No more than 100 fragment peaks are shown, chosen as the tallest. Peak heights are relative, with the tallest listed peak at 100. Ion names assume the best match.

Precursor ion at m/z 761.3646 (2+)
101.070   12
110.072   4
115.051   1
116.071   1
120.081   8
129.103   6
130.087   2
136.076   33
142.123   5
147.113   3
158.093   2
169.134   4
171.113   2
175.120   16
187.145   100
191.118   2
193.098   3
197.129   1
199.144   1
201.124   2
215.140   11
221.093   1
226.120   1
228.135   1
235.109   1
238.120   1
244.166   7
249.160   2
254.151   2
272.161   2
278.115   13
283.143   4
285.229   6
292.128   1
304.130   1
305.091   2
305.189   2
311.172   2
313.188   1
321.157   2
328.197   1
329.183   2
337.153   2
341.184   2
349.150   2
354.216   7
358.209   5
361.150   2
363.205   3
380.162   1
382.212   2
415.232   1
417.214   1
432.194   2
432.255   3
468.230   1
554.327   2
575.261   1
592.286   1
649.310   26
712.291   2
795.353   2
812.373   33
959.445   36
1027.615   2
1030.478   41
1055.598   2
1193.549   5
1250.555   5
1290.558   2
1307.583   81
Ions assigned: 115.051 GG internal; 120.081 F immonium; 136.076 Y immonium; 187.145 a_2; 193.098 GY-CO internal; 197.129 b_2-H2O; 215.140 b_2; 221.093 GY internal; 228.135 IGG internal; 235.109 YA internal; 244.166 a_3; 254.151 b_3-H2O; 272.161 b_3; 278.115 GGY internal; 311.172 b_4-H2O; 329.183 b_4; 432.255 y_4; 575.261 y_5-NH3; 592.286 y_5; 649.310 y_6; 795.353 y_7-NH3; 812.373 y_7; 959.445 y_8; 1030.478 y_9; 1193.549 y_10; 1250.555 y_11; 1290.558 y_12-NH3; 1307.583 y_12
Assignment: TIGGYAFYGC(cam)TQAI
Est. probability: 0.90
Modified residues: carbamidomethylation on C10 | Molecular formula: C69H100N16O21S | Calculated mass: 1520.6970 Da | Precursor error: +11.6 ppm | Share of listed intensity explained: 77% | Backbone bonds with an ion: 9 of 13 | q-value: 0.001 | Precursor neutral mass: 1520.715 Da | Cleavage: one end was not made by the enzyme | Order not fixed by the main ion series: T1-I2, T11-I14

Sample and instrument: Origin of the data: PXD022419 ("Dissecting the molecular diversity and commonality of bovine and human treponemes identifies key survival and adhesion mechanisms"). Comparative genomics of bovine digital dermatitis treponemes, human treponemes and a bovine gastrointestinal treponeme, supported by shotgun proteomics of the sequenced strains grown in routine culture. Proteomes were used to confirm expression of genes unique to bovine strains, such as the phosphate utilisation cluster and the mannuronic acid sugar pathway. For digestion, trypsin was used. Mass spectrometer: Q Exactive.